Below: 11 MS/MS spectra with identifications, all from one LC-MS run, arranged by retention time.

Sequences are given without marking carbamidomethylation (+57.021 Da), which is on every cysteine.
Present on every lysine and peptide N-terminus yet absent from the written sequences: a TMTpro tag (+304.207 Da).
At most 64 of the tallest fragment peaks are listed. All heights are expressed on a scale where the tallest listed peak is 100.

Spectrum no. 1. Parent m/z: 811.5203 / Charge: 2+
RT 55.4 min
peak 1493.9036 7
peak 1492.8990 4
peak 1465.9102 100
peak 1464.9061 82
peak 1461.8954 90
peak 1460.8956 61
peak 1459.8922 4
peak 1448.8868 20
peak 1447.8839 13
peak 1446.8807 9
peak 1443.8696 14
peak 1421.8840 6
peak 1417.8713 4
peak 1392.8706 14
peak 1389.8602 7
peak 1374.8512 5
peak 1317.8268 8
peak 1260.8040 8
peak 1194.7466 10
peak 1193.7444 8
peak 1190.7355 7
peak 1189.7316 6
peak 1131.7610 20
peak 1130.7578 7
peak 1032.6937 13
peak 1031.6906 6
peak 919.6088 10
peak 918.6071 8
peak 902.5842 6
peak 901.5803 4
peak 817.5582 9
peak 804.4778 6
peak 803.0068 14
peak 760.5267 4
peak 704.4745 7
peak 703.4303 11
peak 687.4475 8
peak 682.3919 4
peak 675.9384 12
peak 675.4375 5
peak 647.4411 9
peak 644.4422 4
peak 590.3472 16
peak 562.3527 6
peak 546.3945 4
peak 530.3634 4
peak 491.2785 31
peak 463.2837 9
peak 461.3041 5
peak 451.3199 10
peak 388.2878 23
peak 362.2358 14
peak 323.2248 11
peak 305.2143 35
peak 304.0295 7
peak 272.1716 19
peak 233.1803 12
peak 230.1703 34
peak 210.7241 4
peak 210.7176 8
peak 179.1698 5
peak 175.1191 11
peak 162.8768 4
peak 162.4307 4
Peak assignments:
175.1191 y1
272.1716 y2
704.4745 y3
817.5582 y4
918.6071 y5
1031.6906 y6
1130.7578 y7
362.2358 b1
491.2785 b2
590.3472 b3
703.4303 b4
804.4778 b5
675.4375 b7++
687.4475 y3-NH3
901.5803 y5-NH3
463.2837 a2
562.3527 a3
305.2143 intact tag
675.9384 b7++ M+1
902.5842 y5-NH3 M+1
919.6088 y5 M+1
1032.6937 y6 M+1
1131.7610 y7 M+1
Sequence: GEVITLKPR picked at isotope +1
Confidence: 99%
Mods: only the fixed ones
Theoretical neutral mass: 1620.0220 Da
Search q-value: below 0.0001
Taxon: Rattus norvegicus
Stretches of unproven order: none

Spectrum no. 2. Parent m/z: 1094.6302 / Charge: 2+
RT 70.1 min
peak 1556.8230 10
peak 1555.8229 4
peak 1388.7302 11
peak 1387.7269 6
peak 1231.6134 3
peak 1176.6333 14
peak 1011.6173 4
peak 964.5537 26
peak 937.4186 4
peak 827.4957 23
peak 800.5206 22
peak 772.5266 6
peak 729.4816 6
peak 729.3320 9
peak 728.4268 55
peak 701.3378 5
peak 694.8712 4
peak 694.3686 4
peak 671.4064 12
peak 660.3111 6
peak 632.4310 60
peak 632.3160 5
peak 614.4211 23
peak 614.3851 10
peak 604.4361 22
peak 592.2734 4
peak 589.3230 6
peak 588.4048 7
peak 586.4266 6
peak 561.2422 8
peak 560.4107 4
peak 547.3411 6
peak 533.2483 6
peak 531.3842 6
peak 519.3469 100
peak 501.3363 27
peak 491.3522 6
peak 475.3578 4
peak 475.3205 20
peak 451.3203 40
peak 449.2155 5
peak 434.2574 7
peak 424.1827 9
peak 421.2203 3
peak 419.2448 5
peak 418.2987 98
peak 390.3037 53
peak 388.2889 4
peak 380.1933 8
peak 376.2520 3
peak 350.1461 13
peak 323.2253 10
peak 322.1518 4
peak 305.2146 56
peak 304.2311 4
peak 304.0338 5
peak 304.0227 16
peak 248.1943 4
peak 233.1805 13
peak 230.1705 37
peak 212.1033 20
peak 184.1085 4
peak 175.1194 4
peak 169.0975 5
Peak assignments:
451.3203 y1
614.3851 y2
671.4064 y3
728.4268 y4
827.4957 y5
964.5537 y6
1176.6333 y8
1387.7269 y10
694.3686 y10++
1555.8229 y12
418.2987 b1
519.3469 b2
632.4310 b3
729.4816 b4
800.5206 b5
1011.6173 b7
501.3363 b2-H2O
614.4211 b3-H2O
390.3037 a1
491.3522 a2
604.4361 a3
772.5266 a5
169.0975 int. PA
184.1085 int. PN-CO
212.1033 int. PN
350.1461 int. PDH
380.1933 int. PAPN
424.1827 int. PNPD
449.2155 int. PDHV
561.2422 int. PNPDH
592.2734 int. PAPNPD
660.3111 int. PNPDHV
305.2146 intact tag
694.8712 y10++ M+1
1388.7302 y10 M+1
1556.8230 y12 M+1
Sequence: ITLPAPNPDHVGGYK picked at isotope +1
Confidence: 99%
Mods: only the fixed ones
Theoretical neutral mass: 2186.2345 Da
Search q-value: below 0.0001
Taxon: Rattus norvegicus
Stretches of unproven order: P6-N7, P8-D9

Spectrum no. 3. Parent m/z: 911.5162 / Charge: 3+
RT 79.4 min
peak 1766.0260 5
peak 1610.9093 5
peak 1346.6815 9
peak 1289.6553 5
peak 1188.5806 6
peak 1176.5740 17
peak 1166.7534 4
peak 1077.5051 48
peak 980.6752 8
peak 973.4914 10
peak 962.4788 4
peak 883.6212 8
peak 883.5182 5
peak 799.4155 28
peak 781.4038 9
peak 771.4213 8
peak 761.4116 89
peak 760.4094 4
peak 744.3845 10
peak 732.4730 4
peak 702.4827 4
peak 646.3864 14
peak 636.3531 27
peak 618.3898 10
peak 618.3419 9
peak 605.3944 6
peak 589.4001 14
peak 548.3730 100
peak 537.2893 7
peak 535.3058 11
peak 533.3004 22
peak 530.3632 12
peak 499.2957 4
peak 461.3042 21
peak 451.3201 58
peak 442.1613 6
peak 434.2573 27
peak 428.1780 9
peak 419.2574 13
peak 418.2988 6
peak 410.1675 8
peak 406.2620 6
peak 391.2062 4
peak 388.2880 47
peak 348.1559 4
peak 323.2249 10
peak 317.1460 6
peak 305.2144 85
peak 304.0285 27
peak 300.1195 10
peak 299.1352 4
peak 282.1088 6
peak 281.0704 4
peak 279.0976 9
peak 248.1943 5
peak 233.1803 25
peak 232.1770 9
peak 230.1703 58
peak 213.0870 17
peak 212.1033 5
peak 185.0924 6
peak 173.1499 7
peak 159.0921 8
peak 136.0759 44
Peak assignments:
451.3201 y1
548.3730 y2
980.6752 y3
1166.7534 y4
419.2574 b1
533.3004 b2
646.3864 b3
761.4116 b4
973.4914 b6
1188.5806 b8
530.3632 y2-H2O
744.3845 b4-NH3
618.3898 a3
282.1088 int. PDS-H2O
300.1195 int. PDS
428.1780 int. PDSQ
732.4730 int. LWK
136.0759 imm Y
159.0921 imm W
305.2144 intact tag
Sequence: NNLDPDSQYTLWKPK picked at isotope +1
Confidence: 99%
Mods: only the fixed ones
Theoretical neutral mass: 2730.5163 Da
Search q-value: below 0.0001
Taxon: Rattus norvegicus
Stretches of unproven order: P5-D6, S7-Q8, Y9-L11

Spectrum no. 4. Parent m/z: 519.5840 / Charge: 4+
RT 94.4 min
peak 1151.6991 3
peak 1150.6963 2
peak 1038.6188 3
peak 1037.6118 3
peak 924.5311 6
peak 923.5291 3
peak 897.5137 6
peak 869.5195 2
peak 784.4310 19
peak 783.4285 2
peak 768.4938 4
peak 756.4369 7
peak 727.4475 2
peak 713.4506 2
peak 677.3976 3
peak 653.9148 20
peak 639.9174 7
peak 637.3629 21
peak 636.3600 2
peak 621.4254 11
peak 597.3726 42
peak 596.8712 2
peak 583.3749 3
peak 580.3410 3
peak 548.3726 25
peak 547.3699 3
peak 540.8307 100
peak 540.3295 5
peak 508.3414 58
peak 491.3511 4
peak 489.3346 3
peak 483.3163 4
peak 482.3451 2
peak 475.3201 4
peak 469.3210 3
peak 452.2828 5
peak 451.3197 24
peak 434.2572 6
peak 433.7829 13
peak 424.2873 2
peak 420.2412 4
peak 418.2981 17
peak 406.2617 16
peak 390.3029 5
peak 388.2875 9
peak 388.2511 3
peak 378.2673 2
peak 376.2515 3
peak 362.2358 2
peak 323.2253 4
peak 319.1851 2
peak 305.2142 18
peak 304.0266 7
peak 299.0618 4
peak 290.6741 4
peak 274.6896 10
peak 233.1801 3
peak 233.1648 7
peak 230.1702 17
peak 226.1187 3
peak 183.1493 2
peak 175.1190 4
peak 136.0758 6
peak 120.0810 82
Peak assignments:
451.3197 y1
508.3414 y2
621.4254 y3
768.4938 y4
434.2572 b1
433.7829 b2++
483.3163 b3++
540.8307 b4++
597.3726 b5++
653.9148 b6++
727.4475 b7++
406.2617 a1
120.0810 imm F
305.2142 intact tag
Sequence: EKVDLLFLGK picked at isotope +1
Confidence: 99%
Mods: only the fixed ones
Theoretical neutral mass: 2073.3019 Da
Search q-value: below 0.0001
Taxon: Rattus norvegicus
Stretches of unproven order: none

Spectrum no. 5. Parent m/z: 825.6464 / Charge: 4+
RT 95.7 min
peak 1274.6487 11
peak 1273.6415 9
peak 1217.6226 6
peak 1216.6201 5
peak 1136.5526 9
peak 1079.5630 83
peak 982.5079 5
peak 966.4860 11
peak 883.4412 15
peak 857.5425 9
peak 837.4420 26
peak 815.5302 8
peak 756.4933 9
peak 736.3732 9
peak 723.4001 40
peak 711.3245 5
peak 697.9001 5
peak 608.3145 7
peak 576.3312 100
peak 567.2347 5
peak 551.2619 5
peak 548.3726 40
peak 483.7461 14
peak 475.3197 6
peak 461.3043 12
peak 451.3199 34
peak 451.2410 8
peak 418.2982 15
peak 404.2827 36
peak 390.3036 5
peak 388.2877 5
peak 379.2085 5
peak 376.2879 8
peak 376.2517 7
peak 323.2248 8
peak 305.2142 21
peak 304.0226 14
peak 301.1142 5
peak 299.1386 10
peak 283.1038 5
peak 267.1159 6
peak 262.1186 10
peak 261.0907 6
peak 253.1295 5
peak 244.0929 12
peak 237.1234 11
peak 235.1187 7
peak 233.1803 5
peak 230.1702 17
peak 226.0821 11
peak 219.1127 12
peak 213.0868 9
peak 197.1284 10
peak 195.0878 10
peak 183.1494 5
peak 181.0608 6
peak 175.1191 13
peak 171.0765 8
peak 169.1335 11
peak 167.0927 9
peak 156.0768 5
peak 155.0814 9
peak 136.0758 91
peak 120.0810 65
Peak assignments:
175.1191 y1
379.2085 y3
608.3145 y5
736.3732 y6
883.4412 y7
982.5079 y8
1079.5630 y9
1216.6201 y10
1273.6415 y11
404.2827 b1
461.3043 b2
576.3312 b3
723.4001 b4
837.4420 b5
966.4860 b6
1136.5526 b8-H2O
376.2879 a1
167.0927 int. GH-CO
169.1335 int. PV-CO
195.0878 int. GH
197.1284 int. PV
226.0821 int. NE-H2O
235.1187 int. HP
244.0929 int. NE
261.0907 int. ME
262.1186 int. FN
283.1038 int. EGN-H2O
301.1142 int. EGN
120.0810 imm F
136.0758 imm Y
305.2142 intact tag
1217.6226 y10 M+1
1274.6487 y11 M+1
Sequence: VGDFNESTYYMEGNLGHPVFQTQFGR picked at isotope +2
Confidence: 98%
Mods: only the fixed ones
Theoretical neutral mass: 3296.5522 Da
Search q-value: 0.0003
Taxon: Rattus norvegicus
Stretches of unproven order: S7-L15, T22-Q23, F24-G25

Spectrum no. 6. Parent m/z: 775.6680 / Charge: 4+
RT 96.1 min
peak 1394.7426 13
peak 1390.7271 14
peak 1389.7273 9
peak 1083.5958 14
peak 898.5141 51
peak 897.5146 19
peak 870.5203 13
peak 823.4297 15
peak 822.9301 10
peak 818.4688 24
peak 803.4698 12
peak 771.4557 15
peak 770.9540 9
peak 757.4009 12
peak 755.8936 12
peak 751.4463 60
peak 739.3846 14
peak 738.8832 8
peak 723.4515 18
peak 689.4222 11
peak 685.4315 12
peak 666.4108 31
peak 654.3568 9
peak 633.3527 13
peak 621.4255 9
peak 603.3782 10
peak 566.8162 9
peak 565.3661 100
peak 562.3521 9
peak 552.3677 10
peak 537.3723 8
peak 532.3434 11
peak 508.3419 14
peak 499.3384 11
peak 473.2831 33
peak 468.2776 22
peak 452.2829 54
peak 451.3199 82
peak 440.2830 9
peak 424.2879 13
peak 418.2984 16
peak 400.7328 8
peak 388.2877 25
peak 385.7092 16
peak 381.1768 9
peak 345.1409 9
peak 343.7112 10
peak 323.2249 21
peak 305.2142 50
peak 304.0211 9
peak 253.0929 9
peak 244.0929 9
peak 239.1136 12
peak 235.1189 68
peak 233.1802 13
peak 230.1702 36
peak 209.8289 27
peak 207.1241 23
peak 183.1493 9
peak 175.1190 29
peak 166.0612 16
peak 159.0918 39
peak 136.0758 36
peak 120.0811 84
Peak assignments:
451.3199 y1
666.4108 y3
803.4698 y4
452.2829 b1
565.3661 b2
751.4463 b3
898.5141 b4
566.8162 b6++
738.8832 b9++
822.9301 b11-H2O++
424.2879 a1
537.3723 a2
723.4515 a3
870.5203 a4
207.1241 int. PH-CO
235.1189 int. PH
239.1136 int. HT
244.0929 int. EN
253.0929 int. DH
345.1409 int. TEN
120.0811 imm F
136.0758 imm Y
159.0918 imm W
305.2142 intact tag
739.3846 b9++ M+1
823.4297 b11-H2O++ M+1
Sequence: FLWFPHTENVSIIYQDHTNK picked at isotope +2
Confidence: 90%
Mods: only the fixed ones
Theoretical neutral mass: 3096.6318 Da
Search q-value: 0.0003
Taxon: Rattus norvegicus
Stretches of unproven order: P5-H6, T7-N9, V10-D16, T18-N19

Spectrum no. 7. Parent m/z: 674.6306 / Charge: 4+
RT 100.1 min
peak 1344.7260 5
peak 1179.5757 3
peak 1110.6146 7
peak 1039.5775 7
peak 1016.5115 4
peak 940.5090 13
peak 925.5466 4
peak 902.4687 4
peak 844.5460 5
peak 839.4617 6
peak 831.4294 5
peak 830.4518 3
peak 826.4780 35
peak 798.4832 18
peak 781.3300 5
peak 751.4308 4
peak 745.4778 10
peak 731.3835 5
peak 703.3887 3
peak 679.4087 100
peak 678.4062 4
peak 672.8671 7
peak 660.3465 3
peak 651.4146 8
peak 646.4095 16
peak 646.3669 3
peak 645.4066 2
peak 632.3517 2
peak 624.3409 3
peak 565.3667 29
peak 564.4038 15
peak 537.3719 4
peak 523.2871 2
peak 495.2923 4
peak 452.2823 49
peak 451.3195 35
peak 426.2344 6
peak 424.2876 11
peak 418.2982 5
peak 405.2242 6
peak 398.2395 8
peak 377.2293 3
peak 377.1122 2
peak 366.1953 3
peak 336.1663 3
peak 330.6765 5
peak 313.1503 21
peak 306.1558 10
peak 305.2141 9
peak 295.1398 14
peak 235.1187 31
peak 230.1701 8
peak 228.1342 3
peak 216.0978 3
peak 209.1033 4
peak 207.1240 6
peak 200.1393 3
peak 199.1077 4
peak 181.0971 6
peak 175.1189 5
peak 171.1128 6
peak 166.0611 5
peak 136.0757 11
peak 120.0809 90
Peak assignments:
451.3195 y1
564.4038 y2
839.4617 y4
940.5090 y5
1039.5775 y6
1110.6146 y7
624.3409 y8++
1344.7260 y9
672.8671 y9++
452.2823 b1
565.3667 b2
679.4087 b3
826.4780 b4
925.5466 b5
424.2876 a1
537.3719 a2
651.4146 a3
798.4832 a4
171.1128 int. AV
181.0971 int. PT-H2O
199.1077 int. PT
200.1393 int. IN-CO
207.1240 int. PH-CO
209.1033 int. HA
216.0978 int. TN
228.1342 int. IN
235.1187 int. PH
295.1398 int. PTN-H2O
306.1558 int. PHA
313.1503 int. PTN
377.1122 int. TCD
405.2242 int. PHAV
426.2344 int. PTNL
523.2871 int. PTNLP
660.3465 int. PTNLPH
120.0809 imm F
305.2141 intact tag
Sequence: FINFVPTNLPHAVTCDIK picked at isotope +1
Confidence: 99%
Mods: only the fixed ones
Theoretical neutral mass: 2693.4860 Da
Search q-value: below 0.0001
Stretches of unproven order: P6-L9, C15-D16

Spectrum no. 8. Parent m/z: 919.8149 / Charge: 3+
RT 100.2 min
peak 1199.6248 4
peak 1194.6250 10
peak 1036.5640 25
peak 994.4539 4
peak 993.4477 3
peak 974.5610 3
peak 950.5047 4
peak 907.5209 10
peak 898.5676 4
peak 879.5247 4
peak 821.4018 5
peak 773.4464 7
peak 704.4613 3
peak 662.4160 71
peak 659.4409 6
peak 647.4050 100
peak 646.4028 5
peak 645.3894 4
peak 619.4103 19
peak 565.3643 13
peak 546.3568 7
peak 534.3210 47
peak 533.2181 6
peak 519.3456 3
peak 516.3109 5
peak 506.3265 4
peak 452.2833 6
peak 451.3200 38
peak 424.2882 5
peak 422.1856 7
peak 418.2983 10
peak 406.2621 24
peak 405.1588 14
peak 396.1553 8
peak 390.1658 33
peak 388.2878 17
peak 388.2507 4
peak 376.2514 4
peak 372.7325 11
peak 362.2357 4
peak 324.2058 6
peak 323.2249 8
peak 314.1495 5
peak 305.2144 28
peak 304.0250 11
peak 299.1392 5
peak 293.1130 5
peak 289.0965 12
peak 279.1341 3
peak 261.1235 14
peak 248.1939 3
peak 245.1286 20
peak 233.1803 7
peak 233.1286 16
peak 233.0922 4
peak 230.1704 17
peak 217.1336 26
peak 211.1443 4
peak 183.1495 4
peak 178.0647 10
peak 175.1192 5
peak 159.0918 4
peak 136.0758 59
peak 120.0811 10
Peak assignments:
451.3200 y1
565.3643 y2
662.4160 y3
950.5047 y5
1194.6250 y7
406.2621 b1
534.3210 b2
647.4050 b3
907.5209 b5
1036.5640 b6
1199.6248 b7
645.3894 y3-NH3
773.4464 y4-NH3
516.3109 b2-H2O
506.3265 a2
619.4103 a3
879.5247 a5
183.1495 int. LP-CO
211.1443 int. LP
217.1336 int. PF-CO
233.1286 int. PY-CO
245.1286 int. PF
261.1235 int. PY
289.0965 int. CQ
293.1130 int. YE
390.1658 int. PYE
405.1588 int. PFC
533.2181 int. PFCQ
120.0811 imm F
136.0758 imm Y
305.2144 intact tag
Sequence: TQLPYEYYSLPFCQPNK picked at isotope +1
Confidence: 99%
Mods: only the fixed ones
Theoretical neutral mass: 2755.4177 Da
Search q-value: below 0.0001
Taxon: Rattus norvegicus
Stretches of unproven order: P4-Y5, Y8-L10, P11-F12, C13-Q14

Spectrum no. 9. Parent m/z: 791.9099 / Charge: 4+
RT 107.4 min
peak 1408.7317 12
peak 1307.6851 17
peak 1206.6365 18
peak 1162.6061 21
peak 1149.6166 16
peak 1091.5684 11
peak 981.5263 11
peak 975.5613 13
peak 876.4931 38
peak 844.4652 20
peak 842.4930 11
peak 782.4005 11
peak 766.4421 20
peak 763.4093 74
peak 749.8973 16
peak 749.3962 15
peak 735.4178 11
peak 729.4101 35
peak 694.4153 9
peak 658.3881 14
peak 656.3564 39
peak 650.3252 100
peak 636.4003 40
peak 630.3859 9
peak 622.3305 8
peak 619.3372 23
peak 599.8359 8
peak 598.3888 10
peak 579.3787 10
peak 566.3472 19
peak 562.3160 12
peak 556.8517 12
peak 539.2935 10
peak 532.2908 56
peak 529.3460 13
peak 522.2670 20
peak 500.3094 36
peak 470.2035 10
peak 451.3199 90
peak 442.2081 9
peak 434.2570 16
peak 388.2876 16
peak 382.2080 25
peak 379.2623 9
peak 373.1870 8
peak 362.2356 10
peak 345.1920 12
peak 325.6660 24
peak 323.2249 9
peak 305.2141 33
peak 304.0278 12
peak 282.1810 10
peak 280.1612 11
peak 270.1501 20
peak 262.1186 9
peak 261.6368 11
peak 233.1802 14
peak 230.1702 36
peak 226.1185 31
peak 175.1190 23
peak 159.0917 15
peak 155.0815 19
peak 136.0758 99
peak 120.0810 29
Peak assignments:
175.1190 y1
529.3460 y4
658.3881 y5
844.4652 y6
981.5263 y7
1149.6166 y9
1206.6365 y10
1307.6851 y11
1408.7317 y12
362.2356 b1
522.2670 b2
650.3252 b3
763.4093 b4
876.4931 b5
975.5613 b6
622.3305 a3
735.4178 a4
226.1185 int. PGA
373.1870 int. PGAF
120.0810 imm F
136.0758 imm Y
159.0917 imm W
305.2141 intact tag
Sequence: GCQLLVYPGAFNMTTGPAHWELLQR picked at isotope +1
Confidence: 98%
Mods: only the fixed ones
Theoretical neutral mass: 3162.6068 Da
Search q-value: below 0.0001
Taxon: Rattus norvegicus
Stretches of unproven order: Y7-M13, P17-A18, L22-Q24

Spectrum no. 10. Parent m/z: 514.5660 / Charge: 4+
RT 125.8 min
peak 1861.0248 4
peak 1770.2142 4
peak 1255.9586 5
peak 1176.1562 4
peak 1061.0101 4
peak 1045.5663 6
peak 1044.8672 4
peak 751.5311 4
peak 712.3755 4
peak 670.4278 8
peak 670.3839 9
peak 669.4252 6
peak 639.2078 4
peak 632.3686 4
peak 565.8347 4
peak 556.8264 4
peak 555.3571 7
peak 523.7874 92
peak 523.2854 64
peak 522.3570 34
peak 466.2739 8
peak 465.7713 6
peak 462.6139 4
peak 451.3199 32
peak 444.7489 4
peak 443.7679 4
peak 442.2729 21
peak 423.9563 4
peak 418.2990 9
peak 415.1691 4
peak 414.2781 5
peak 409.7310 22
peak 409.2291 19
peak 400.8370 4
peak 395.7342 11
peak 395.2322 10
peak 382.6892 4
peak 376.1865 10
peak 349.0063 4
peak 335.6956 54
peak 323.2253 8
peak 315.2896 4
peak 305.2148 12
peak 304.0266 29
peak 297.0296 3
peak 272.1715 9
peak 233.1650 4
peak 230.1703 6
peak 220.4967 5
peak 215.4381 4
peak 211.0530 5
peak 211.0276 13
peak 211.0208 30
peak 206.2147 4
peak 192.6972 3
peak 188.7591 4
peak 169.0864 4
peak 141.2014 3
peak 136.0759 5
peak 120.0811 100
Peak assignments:
451.3199 y1
522.3570 y2
669.4252 y3
442.2729 b1
555.3571 b2
670.3839 b3
335.6956 b3++
409.2291 b4++
465.7713 b5++
1045.5663 b6
523.2854 b6++
414.2781 a1
376.1865 int. LDF
120.0811 imm F
305.2148 intact tag
409.7310 b4++ M+1
466.2739 b5++ M+1
523.7874 b6++ M+1
670.4278 y3 M+1
Sequence: HLDFLDILLFAK picked at isotope +2
Confidence: 99%
Mods: only the fixed ones
Theoretical neutral mass: 2052.2269 Da
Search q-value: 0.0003
Stretches of unproven order: none

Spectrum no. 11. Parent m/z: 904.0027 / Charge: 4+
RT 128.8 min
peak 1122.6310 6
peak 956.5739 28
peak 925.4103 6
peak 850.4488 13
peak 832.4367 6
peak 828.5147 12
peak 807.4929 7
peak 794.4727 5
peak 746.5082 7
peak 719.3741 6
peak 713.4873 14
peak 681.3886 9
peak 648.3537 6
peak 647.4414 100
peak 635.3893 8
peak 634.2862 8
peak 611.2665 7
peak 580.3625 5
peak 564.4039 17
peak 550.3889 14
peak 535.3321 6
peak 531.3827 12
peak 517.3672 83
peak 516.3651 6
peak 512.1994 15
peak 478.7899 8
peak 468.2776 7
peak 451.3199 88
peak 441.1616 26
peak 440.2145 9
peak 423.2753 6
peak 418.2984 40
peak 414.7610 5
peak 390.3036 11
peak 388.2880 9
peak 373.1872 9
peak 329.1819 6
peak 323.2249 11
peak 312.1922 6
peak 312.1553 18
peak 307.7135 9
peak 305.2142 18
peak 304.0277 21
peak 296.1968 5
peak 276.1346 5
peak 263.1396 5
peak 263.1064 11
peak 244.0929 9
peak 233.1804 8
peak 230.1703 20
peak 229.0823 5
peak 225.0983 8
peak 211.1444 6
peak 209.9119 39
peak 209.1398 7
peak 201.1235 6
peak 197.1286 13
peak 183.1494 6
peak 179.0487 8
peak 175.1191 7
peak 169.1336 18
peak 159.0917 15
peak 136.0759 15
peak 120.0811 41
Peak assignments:
451.3199 y1
550.3889 y2
647.4414 y3
746.5082 y4
418.2984 b1
517.3672 b2
713.4873 b4
828.5147 b5
956.5739 b6
390.3036 a1
169.1336 int. VP-CO
197.1286 int. VP
201.1235 int. VT
225.0983 int. SH
244.0929 int. DQ
296.1968 int. VPV
312.1553 int. PVD
440.2145 int. PVDQ
305.2142 intact tag
Sequence: LVPVDQIVTLMLDHMTDTSNISHVPVK picked at isotope +2
Confidence: 90%
Mods: only the fixed ones
Theoretical neutral mass: 3609.9760 Da
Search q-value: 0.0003
Taxon: Rattus norvegicus
Stretches of unproven order: P3-V4, I7-H23

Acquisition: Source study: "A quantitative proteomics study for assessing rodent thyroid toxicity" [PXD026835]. Sample: Rattus norvegicus. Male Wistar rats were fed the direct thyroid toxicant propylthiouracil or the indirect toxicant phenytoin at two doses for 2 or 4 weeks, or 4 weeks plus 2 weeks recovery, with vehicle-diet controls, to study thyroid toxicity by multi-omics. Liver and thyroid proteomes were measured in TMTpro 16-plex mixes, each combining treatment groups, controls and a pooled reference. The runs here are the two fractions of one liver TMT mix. Sample details: strain: Wistar (RjHan:WI), male; material: liver; fraction: 1. The protease used was trypsin. The fragmentation method was HCD, and the measurements were made on Q Exactive HF.